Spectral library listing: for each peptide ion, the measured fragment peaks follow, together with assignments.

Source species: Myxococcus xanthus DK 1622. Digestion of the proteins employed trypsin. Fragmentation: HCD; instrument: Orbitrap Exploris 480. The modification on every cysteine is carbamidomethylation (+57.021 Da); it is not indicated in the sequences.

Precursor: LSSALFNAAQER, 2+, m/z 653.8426
'835.406' '100.0' = y7+
'688.338' '53.1' = y6+
'948.492' '43.9' = y8+
'861.918' '25.5'
'1106.558' '24.8' = y10+
'574.295' '19.1' = y5+
'270.145' '19.0' = b3-H2O+
'359.193' '17.9' = b4+
'341.181' '17.9' = b4-H2O+
'503.258' '17.0' = y4+
'1019.526' '14.1' = y9+
'1193.592' '12.1' = y11+
'758.404' '11.6'
'620.632' '9.3'
'329.192' '9.2'
'432.222' '8.7' = y3+
'331.199' '7.3' = a4+
'252.134' '7.1'
'444.283' '6.9' = a5+
'525.785' '6.6'
'272.161' '6.4' = internal-SAL
'636.634' '6.0'
'658.373' '5.8'
'545.281' '5.7'
'1022.504' '5.4'
'560.288' '5.3'
'304.163' '5.1' = y2+
'472.281' '4.8' = b5+
'976.542' '4.8'
'818.392' '4.5'
'644.832' '4.5' = prec-H2O++
'512.247' '4.4'
'254.153' '4.4' = internal-SAL-H2O
'426.691' '4.3'
'875.444' '4.3'
'604.858' '4.1'
'427.261' '4.0'
'921.481' '3.9'
'987.545' '3.8'
'488.772' '3.8'
Estimated confidence: 0.99

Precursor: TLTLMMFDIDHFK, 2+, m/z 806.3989
'1183.532' '100.0' = y9+
'1052.485' '96.3' = y8+
'1068.606' '75.4'
'921.447' '61.4' = y7+
'298.177' '61.0' = b3-H2O+
'1397.664' '51.2' = y11+
'316.187' '49.4' = b3+
'1413.687' '45.8'
'1296.609' '40.2' = y10+
'411.260' '34.8' = b4-H2O+
'774.380' '33.7' = y6+
'431.241' '32.2' = y3+
'659.350' '23.4' = y5+
'546.270' '22.1' = y4+
'1298.658' '17.1'
'743.440' '16.6'
'630.358' '15.9'
'534.806' '14.9'
'346.181' '14.0' = internal-TLM
'592.272' '12.5' = y9++
'544.226' '11.5'
'294.180' '11.3' = y2+
'429.275' '11.0' = b4+
'383.264' '10.5'
'775.372' '9.7'
'723.362' '9.7'
'314.172' '9.2'
'515.325' '9.1'
'797.407' '9.1' = prec-H2O++
'722.857' '8.7'
'890.355' '8.6'
'628.281' '8.4'
'648.808' '8.3' = y10++
'346.089' '8.3'
'856.532' '8.2'
'303.177' '8.1'
'542.302' '8.0' = b5-H2O+
'1037.438' '7.9'
'429.207' '7.8'
'560.312' '7.7' = b5+
Estimated confidence: 0.99

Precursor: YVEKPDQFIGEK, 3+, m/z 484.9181
'933.467' '100.0' = y8+
'678.393' '54.2'
'579.320' '36.2'
'292.129' '32.3'
'586.801' '28.5' = y10-H2O++
'692.278' '23.8'
'645.340' '22.8' = y11++
'333.177' '22.4' = y3+
'467.238' '21.5' = y8++
'531.285' '21.0' = y9++
'595.805' '16.5' = y10++
'528.782' '15.1'
'529.295' '14.6'
'446.262' '13.1' = y4+
'593.330' '12.9' = y5+
'493.263' '12.3'
'263.139' '12.2' = b2+
'466.241' '11.7'
'721.385' '11.2' = y6+
'672.367' '10.6'
'789.425' '10.4'
'363.200' '9.8'
'258.145' '8.7' = y2-H2O+
'579.809' '8.2'
'704.362' '7.5' = y6-NH3+
'836.415' '6.9' = y7+
'601.317' '6.8'
'275.102' '6.5'
'916.448' '6.4' = y8-NH3+
'530.193' '6.2'
'301.187' '6.1'
'629.830' '5.8'
'522.773' '5.6' = y9-NH3++
'603.310' '5.6'
'755.405' '5.5'
'390.229' '5.4'
'626.315' '5.4'
'341.142' '5.2'
'860.406' '5.2'
'656.339' '5.1'
Estimated confidence: 0.99

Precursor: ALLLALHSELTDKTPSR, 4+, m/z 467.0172
'635.824' '100.0' = y11++
'727.884' '92.7' = y13++
'706.386' '91.9'
'473.284' '68.9'
'560.982' '61.2' = y15+++
'523.621' '60.8' = y14+++ iso1
'646.358' '59.2'
'458.766' '58.5'
'359.204' '57.6' = y3+
'523.286' '57.4' = y14+++
'748.400' '53.7'
'635.306' '53.4'
'460.251' '49.9' = y4+
'485.592' '44.1' = y13+++
'533.272' '41.5'
'298.212' '40.9' = b3+
'745.424' '38.1' = b14-NH3++
'692.366' '37.9' = y12++
'591.362' '33.9'
'567.295' '32.1' = y10++
'319.140' '31.7'
'529.830' '30.2'
'945.558' '29.0'
'1133.576' '28.3' = y10+
'588.347' '26.8' = y5+
'424.218' '26.5' = y11+++
'506.267' '26.1'
'784.433' '26.0' = y14++
'420.187' '25.1'
'784.923' '24.7'
'462.247' '24.0' = y12+++ iso1
'626.814' '22.9' = y11-H2O++
'703.373' '22.5' = y6+
'461.914' '21.5' = y12+++
'288.139' '20.4'
'829.459' '20.4'
'1134.597' '19.3'
'322.186' '18.1' = internal-ALH
'804.424' '17.1' = y7+
'643.418' '17.0'
Estimated confidence: 0.99